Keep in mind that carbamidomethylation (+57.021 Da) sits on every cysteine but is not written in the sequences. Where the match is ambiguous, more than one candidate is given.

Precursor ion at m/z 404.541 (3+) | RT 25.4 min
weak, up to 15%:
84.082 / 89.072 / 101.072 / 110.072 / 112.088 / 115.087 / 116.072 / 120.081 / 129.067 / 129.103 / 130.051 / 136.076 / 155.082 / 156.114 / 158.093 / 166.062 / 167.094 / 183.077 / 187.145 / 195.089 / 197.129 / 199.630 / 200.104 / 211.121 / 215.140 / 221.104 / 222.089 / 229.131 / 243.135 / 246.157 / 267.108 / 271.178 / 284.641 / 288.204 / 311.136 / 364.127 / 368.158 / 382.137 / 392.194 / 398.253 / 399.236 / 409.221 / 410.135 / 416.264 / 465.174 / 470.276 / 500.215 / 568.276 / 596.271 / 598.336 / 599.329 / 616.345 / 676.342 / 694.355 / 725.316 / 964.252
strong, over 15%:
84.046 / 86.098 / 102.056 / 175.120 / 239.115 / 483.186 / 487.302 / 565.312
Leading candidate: THEDIEAQIR - 99%
Mods: none
Elemental formula: C50H82N16O19
Backbone bonds with an ion: 8 of 9
Protein match: Splicing factor 3B subunit 1 (SF3B1, O75533)
Species: Homo sapiens
Measured neutral mass: 1210.601 Da
Residues the ladder does not order: T1-H2
Fragment matches: immonium E-H2O = 84.046 | immonium L/I = 86.098 | immonium Q = 101.072 | immonium E = 102.056 | immonium H = 110.072 | immonium R-NH3 = 112.088 | y1-NH3 = 158.093 | y1 = 175.120 | int. AQ = 200.104 | a2 = 211.121 | int. IE-CO = 215.140 | b2-H2O = 221.104 | b2 = 239.115 | int. IE = 243.135 | int. HE = 267.108 | y2-NH3 = 271.178 | y2 = 288.204 | int. HED-H2O = 364.127 | b3 = 368.158 | int. HED = 382.137 | y3-H2O = 398.253 | y3-NH3 = 399.236 | y3 = 416.264 | b4-H2O = 465.174 | y4-NH3 = 470.276 | b4 = 483.186 | y4 = 487.302 | a5 = 568.276 | b5 = 596.271 | y5-H2O = 598.336 | y5 = 616.345 | b6 = 725.316

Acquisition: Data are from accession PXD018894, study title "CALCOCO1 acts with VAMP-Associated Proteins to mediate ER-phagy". Species: Homo sapiens. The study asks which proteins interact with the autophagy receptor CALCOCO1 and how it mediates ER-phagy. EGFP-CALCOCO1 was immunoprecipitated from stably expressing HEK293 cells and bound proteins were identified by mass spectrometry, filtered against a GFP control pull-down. The sample: strain: Flp-In T-REx HEK293; material: cell lysate; genotype: stable expression of EGFP-CALCOCO1; treatment: bait: EGFP-CALCOCO1; extract: GFP immunoprecipitate. The proteins were cleaved with trypsin. Instrument and fragmentation method: Q Exactive, HCD.